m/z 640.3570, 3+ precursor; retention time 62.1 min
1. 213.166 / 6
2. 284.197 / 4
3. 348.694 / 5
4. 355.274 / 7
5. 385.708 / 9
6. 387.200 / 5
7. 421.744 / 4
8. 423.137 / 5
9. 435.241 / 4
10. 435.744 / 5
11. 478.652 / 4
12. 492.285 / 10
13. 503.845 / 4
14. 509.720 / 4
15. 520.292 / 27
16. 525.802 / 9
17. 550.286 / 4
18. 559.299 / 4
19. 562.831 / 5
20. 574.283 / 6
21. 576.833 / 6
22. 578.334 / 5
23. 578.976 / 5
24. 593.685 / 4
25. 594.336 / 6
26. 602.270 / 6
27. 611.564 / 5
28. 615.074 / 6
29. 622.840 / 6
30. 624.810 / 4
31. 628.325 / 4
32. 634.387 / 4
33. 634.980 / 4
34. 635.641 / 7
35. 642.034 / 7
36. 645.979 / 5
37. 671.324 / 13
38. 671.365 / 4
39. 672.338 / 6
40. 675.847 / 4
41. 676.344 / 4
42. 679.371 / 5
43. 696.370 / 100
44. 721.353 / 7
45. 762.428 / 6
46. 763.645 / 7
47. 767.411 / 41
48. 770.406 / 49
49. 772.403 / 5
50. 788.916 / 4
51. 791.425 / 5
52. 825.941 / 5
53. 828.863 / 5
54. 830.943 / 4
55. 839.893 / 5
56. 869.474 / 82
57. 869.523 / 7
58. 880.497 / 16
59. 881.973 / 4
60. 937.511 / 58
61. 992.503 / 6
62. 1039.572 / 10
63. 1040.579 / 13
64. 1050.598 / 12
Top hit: RGQTGQQLLGLAYSALSR [about even]
Observed mass: 1918.049 Da
Annotated peaks: 696.37 = y6, 348.69 = y6++, 767.41 = y7, 880.50 = y8, 937.51 = y9, 1050.60 = y10, 525.80 = y10++, 881.97 = y17++, 628.33 = b6, 869.47 = b8, 435.24 = b8++, 1039.57 = b10, 520.29 = b10++, 576.83 = b11++, 284.20 = internal LLG, 1040.58 = b10 M+1

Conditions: Protein digestion was performed with trypsin. MS used: timsTOF Pro.